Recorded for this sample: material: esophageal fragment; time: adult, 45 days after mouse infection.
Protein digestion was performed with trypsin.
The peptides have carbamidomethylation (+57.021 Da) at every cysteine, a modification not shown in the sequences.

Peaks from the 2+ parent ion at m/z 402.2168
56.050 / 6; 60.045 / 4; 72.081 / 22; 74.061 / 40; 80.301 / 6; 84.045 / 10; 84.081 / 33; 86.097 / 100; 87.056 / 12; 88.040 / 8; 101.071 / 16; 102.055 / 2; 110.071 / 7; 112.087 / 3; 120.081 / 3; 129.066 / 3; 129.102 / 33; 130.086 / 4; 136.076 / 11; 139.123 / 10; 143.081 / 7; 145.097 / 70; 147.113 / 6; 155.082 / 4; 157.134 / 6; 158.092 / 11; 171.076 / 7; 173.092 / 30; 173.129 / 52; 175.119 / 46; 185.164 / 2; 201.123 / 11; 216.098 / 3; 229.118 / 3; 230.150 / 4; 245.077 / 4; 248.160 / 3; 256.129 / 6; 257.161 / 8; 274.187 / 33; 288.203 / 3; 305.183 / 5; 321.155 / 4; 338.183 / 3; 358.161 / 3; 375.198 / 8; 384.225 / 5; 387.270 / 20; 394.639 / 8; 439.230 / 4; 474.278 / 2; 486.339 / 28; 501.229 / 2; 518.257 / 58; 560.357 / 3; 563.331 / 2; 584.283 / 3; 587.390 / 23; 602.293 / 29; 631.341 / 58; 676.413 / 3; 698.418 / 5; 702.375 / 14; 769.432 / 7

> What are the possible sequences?
TAIDEVR (0.99)

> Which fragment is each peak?
V immonium at 72.081, a1 at 74.061, E-18 immonium at 84.045, L/I immonium at 86.097, D immonium at 88.040, E immonium at 102.055, R-17 immonium at 112.087, a2 at 145.097, b2-18 at 155.082, y1-17 at 158.092, b2 at 173.092, y1 at 175.119, int. ID-28 at 201.123, int. ID at 229.118, int. DE at 245.077, y2-17 at 257.161, y2 at 274.187, int. IDE at 358.161, y4-17 at 501.229, y4 at 518.257, y5 at 631.341, y6 at 702.375

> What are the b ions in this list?
b2.

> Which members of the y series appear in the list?
y1, y2, y4, y5 and y6.

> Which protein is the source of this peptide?
Quinolinate phosphoribosyltransferase [decarboxylating] (A0A5K4F3X5), residues 175 to 181 (shared; other genes: 1).

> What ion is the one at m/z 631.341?
Peak m/z 631.341 -> y5: the last 5 residues (IDEVR), charge 1+.